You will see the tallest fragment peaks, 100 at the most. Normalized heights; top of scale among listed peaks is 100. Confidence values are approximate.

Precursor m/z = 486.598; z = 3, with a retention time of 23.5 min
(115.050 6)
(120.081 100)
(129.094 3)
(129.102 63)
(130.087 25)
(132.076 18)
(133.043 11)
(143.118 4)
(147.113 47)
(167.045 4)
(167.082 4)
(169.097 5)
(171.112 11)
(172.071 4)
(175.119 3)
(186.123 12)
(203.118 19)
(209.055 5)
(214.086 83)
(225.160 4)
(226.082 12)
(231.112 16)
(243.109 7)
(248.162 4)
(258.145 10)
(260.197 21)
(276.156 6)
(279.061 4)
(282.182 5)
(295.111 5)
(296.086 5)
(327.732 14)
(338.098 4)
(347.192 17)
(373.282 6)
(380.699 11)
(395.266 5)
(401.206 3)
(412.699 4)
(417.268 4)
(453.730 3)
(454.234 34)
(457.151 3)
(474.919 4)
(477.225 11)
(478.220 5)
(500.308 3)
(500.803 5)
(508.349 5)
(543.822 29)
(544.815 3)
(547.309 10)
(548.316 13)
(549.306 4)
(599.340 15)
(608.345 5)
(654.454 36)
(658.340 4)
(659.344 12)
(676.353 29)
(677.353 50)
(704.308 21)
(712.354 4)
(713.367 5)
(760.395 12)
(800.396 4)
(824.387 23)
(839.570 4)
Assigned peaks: 147.113: y1; 260.197: y2; 373.282: y3; 654.454: y6; 327.732: y6 2+; 839.570: y8; 500.308: y9 2+; 543.822: y10 2+; 608.345: y11 2+; 243.109: b2; 129.102: y1-H2O; 130.087: y1-NH3; 599.340: y11-H2O 2+; 226.082: b2-NH3; 282.182: internal PAI; 395.266: internal PAII; 508.349: internal PAIIL; 133.043: imm(C(cam))
Candidate: NQESC[Carbamidomethyl]GKPAIILK, firm, 99%
Monoisotopic mass: 1456.7708 Da
Matched intensity: 33%
Cleavages seen: 8 of 12
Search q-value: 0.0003
Protein: C-C motif chemokine 17 (CX3CL1, A0A8C0YVN8)
Protein positions: 54-66
Neutral mass: 1456.772 Da
Residues the ladder does not order: N1-Q2, G6-K7, P8-I10

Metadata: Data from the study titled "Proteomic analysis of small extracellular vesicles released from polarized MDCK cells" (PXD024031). The specimen is from Canis lupus familiaris. The sample: strain: MDCK; material: small extracellular vesicles (100,000 g pellet) from conditioned medium; medium: culture medium without fetal bovine serum. Proteins were subjected to digestion with trypsin. Tandem mass spectra were obtained on Q Exactive.